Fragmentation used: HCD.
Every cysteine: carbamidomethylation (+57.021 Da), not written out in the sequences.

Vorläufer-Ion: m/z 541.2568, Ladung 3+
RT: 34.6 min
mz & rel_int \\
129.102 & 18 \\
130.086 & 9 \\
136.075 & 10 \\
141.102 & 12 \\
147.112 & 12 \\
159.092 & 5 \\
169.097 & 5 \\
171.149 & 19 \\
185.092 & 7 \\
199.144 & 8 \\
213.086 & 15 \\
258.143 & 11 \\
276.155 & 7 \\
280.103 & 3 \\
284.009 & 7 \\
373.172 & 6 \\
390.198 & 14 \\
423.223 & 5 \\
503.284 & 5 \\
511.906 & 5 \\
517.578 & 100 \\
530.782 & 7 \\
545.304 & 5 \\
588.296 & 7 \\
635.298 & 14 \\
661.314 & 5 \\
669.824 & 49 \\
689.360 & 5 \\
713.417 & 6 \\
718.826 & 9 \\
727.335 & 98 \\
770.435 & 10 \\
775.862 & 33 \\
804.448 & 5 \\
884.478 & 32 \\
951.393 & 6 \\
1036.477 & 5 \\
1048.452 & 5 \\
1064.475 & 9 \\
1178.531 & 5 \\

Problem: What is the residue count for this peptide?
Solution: 13 residues long.

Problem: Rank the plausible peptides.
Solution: APDYDRSQWLNEK
Estimated probability: 0.99

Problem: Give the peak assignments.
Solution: {"y1": 147.112, "y2": 276.155, "y3": 390.198, "y4": 503.284, "y5": 689.360, "y8 2+": 530.782, "y9 2+": 588.296, "y10 2+": 669.824, "y11 2+": 727.335, "y12 2+": 775.862, "y12 3+": 517.578, "b2": 169.097, "y1-H2O": 129.102, "y1-NH3": 130.086, "y2-H2O": 258.143, "y3-NH3": 373.172, "y10-NH3 2+": 661.314, "y11-NH3 2+": 718.826, "a2": 141.102, "internal PD-CO": 185.092, "internal PD": 213.086, "imm. Y": 136.075, "imm. W": 159.092}